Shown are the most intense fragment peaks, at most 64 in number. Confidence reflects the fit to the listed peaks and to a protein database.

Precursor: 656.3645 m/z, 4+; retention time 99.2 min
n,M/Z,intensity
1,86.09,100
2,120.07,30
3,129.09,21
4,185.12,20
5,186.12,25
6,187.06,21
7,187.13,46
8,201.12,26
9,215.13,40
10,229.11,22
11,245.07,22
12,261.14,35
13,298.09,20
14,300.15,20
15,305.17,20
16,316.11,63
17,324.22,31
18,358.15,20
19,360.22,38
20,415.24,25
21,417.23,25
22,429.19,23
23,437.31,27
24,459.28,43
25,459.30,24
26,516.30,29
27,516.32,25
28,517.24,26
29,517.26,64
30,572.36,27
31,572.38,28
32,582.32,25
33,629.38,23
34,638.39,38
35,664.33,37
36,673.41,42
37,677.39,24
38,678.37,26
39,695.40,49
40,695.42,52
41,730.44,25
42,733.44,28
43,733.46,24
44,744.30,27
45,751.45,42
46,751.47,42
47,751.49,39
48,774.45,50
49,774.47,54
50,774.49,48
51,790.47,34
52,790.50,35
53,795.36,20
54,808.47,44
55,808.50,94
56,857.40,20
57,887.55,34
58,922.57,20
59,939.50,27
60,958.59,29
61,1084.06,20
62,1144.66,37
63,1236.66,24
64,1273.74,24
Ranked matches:
#1 EGK(+57.02)PLLIIAEDIEGEALTTLVVNK (20%)
#2 (+57.02)-EGKPLLIIAEDIEGEALTTLVVNK (20%)
#3 E(+57.02)GKPLLIIAEDIEGEALTTLVVNK (15%)
#4 anything else (45%)
Identified fragments, taking the likeliest candidate: y(3) at 360.22, int(PLLI) at 437.31, y(4) at 459.30, y(5) at 572.38, b(5) at 582.32, y(6) at 673.41, b(6)-H2O at 677.39, b(6)-NH3 at 678.37, b(6) at 695.42, y(7) at 774.47, b(7)-H2O at 790.47, b(7) at 808.50, y(8) at 887.55, y(9) at 958.59, y(11) at 1144.66, b(11) at 1236.66

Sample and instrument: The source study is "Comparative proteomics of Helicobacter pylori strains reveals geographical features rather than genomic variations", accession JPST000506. Protease for the digest: trypsin.